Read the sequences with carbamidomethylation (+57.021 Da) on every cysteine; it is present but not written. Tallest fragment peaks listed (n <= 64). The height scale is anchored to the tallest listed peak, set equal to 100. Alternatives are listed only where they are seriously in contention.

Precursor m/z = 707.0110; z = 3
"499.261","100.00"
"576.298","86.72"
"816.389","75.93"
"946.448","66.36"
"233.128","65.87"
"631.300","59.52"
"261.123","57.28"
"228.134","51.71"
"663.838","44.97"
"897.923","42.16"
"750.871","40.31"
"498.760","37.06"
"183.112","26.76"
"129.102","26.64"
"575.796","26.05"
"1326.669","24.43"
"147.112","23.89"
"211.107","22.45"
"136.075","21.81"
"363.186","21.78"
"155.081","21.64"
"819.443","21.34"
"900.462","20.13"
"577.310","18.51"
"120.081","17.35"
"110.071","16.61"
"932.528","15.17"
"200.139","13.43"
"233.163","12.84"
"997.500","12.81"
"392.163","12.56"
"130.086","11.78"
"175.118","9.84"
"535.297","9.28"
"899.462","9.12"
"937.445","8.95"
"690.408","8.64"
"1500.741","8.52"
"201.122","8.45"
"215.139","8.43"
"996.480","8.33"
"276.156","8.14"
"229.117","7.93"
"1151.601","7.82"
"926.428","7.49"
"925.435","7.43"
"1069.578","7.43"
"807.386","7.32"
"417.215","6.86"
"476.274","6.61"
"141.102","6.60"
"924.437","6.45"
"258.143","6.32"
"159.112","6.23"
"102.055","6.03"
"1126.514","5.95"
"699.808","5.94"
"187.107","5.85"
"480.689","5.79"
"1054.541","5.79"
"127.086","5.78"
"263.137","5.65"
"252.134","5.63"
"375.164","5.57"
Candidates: {"INPYMSSPCHIELTLSEK": "high"}
Modifications: only the fixed ones | Formula: C92H147N23O30S2 | Monoisotopic mass: 2118.0126 Da | Intensity explained: 64% | Bonds covered: 13 of 17 | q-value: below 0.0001 | From protein: Uncharacterized protein (AXG93_2018s1220, A0A176WFA4) | Location: 137-154 | Taxon: Marchantia polymorpha | Measured neutral mass: 2118.011 Da | Order not fixed by the main ion series: I1-N2, P8-C9, L13-T14
Explained peaks: {"102.055": "imm. E", "110.071": "imm. H", "129.102": "y1-H2O", "130.086": "y1-NH3", "136.075": "imm. Y", "147.112": "y1", "183.112": "int(LS-H2O)", "200.139": "a2", "201.122": "int(LS)", "211.107": "b2-NH3", "215.139": "int(LT)", "228.134": "b2", "233.128": "int(PY-CO)", "258.143": "y2-H2O", "261.123": "int(PY)", "276.156": "y2", "363.186": "y3", "375.164": "int(NPY)", "392.163": "int(PYM)", "476.274": "y4", "535.297": "y9^2+", "631.300": "y16^3+", "663.838": "y11^2+", "690.408": "y6", "750.871": "y13^2+", "807.386": "y14-H2O^2+", "816.389": "y14^2+", "819.443": "y7", "897.923": "y15^2+", "932.528": "y8", "937.445": "y16-H2O^2+", "946.448": "y16^2+", "1069.578": "y9", "1326.669": "y11", "1500.741": "y13"}

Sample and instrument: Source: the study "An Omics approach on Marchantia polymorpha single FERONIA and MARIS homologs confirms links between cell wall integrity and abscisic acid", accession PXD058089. Sample source (organism): Marchantia polymorpha. Sample conditions: run type: fraction series; material: thallus with rhizoids; pooled conditions: Tak-1, Tak-2, Mpfer-1, Mpmri-1; extract: strong cation exchange fractionation; fraction: SCX fraction 8. Proteins were digested with trypsin. Spectra were recorded on Q Exactive Plus using HCD fragmentation.